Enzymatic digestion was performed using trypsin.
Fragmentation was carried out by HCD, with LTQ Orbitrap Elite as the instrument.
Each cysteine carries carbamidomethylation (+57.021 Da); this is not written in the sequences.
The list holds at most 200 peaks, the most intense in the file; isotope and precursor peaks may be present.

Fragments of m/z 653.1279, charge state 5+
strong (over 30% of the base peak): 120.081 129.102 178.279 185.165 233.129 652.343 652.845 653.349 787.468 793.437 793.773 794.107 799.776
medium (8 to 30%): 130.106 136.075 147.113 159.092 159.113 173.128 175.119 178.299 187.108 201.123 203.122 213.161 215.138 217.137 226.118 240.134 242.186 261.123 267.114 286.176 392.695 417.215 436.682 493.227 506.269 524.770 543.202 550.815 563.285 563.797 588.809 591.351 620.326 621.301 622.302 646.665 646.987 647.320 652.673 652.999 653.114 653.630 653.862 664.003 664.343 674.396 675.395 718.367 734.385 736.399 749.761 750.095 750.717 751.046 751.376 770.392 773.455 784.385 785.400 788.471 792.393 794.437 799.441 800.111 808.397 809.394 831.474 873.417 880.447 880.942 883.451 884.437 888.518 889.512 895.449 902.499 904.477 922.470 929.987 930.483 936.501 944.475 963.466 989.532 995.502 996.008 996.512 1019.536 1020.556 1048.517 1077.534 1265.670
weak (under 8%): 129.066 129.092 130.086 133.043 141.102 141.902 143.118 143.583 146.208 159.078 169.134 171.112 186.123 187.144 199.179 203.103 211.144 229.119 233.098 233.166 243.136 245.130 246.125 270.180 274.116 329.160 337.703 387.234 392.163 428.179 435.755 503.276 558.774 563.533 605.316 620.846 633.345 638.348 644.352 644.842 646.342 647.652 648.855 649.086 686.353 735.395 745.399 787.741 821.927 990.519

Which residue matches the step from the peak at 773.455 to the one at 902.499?
The observed gap, 129.044, agrees with the residue mass of glutamate (E), 129.043.

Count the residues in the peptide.
Residue count: 28.

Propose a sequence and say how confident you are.
#1 LKPDNTDVEPYMVDEHIYLSEVSNGLKR (very high, 99%)

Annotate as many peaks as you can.
imm. Y 136.075; y1 175.119; b2 242.186; y6^2 337.703; y7^2 387.234; internal-PYM 392.163; b7^2 392.695; internal-PDNT 428.179; internal-YLSE 493.227; internal-PDNTD 543.202; y16^3 620.326; y11^2 633.345; y17^3 664.003; y17^3+i 664.343; y6 674.396; y6+i 675.395; y18^3 718.367; y19^3 750.717; y19^3+i 751.046; y19^3+2i 751.376; y7 773.455; b7 784.385; y15^2 880.447; y15^2+i 880.942; b8 883.451; y8 902.499; y16^2 929.987; y16^2+i 930.483; y9 989.532; y17^2 995.502; y17^2+i 996.008; y17^2+2i 996.512; y11 1265.670